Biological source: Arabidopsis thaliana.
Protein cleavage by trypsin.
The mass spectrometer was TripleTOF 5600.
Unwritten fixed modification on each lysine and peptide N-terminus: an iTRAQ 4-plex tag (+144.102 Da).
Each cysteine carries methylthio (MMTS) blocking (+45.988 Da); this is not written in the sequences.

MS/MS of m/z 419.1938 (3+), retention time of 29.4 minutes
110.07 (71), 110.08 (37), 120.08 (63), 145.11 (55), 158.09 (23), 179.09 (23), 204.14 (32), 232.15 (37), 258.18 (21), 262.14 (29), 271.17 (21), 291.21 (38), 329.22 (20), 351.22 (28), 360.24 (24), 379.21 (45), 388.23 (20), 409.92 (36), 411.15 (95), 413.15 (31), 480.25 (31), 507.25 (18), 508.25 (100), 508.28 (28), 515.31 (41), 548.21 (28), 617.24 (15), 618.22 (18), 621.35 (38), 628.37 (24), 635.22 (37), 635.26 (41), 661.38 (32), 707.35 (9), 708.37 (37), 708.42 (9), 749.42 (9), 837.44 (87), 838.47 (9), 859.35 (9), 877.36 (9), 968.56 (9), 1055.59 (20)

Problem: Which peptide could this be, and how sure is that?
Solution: SFELSHCSR (98%)

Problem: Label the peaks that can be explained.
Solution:
y3: 411.15
y4: 548.21
y7: 877.36
b2: 379.21
b3: 508.25
b5: 708.37
y5-NH3: 618.22
y7-H2O: 859.35
a2: 351.22